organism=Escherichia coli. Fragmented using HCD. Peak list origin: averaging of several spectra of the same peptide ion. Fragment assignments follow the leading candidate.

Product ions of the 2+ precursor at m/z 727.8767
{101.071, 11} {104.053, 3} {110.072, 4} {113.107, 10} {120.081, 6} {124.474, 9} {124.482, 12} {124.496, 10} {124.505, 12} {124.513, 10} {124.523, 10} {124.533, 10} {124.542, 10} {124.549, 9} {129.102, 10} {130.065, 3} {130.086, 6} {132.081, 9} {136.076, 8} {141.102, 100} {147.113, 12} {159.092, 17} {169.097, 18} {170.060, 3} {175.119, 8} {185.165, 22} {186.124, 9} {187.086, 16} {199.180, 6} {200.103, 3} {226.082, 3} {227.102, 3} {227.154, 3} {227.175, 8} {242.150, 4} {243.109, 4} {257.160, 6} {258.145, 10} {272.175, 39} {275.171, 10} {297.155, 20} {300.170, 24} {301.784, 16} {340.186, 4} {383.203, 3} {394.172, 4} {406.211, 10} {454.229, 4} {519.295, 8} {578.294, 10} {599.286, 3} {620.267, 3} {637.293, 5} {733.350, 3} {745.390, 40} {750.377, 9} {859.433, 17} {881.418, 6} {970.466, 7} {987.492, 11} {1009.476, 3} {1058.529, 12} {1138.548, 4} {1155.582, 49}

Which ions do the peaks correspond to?
y1+ +K: 147.113
y2+ +Q: 275.171
y3+ +M: 406.211
y4+ +L: 519.295
y6+ +PE: 745.390
y7+ +N: 859.433
y8+ +Q: 987.492
y9+ +A: 1058.529
y10+ +P: 1155.582
y10++: 578.294
b2+ +IW: 300.170
y1-H2O+: 129.102
y1-NH3+: 130.086
y2-H2O+: 257.160
y2-NH3+: 258.145
y8-NH3+: 970.466
y10-NH3+: 1138.548
a2+: 272.175
int PAQ: 297.155
int PEL: 340.186
int NPEL: 454.229
int PELMQ: 599.286
int PAQNPE: 637.293
imm(Q): 101.071
imm(M): 104.053
imm(W): 159.092

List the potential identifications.
IWPAQNPELMQK [0.99]

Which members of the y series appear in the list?
y1, y2, y3, y4, y6, y7, y8, y9 and y10.

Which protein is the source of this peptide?
NAD(P) transhydrogenase subunit alpha (pntA, P07001), residues 93 to 104.